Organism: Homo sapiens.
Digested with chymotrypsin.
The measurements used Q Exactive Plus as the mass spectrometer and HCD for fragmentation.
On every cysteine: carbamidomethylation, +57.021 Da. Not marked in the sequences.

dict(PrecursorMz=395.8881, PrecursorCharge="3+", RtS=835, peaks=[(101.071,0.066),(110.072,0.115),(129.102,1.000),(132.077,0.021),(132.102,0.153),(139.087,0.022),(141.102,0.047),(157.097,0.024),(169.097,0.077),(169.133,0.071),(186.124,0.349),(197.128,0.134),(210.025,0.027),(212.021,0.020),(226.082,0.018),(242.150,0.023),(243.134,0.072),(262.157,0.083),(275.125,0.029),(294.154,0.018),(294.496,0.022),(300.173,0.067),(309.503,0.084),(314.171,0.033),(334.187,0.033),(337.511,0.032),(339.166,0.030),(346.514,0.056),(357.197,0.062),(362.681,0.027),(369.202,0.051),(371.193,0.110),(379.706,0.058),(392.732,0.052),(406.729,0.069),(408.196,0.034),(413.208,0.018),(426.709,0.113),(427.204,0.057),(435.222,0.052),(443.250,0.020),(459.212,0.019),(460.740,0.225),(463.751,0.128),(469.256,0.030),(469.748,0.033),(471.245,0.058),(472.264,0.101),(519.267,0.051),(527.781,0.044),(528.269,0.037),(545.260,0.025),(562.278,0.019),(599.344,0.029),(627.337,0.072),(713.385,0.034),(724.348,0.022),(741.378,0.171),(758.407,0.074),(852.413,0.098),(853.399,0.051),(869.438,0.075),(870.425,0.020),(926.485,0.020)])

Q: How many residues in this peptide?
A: 11 residues in total.

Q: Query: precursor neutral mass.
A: Evaluating 3 × (m/z − 1.00728) gives 1184.642 Da.

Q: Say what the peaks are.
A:
y1	132.102
b2	186.124
b7	713.385
b7 2+	357.197
b8 2+	406.729
b9 2+	463.751
b10 2+	527.781
y2-H2O	242.150
y2-NH3	243.134
b2-NH3	169.097
b10-NH3 2+	519.267
internal HGV	294.154
internal PVH	334.187
internal HGVN	408.196
internal PVHH	471.245
internal PVHHG	528.269
internal PVHHGV	627.337
imm. Q	101.071
imm. H	110.072

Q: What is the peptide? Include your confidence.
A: GKPVHHGVNQL (confidence 99%)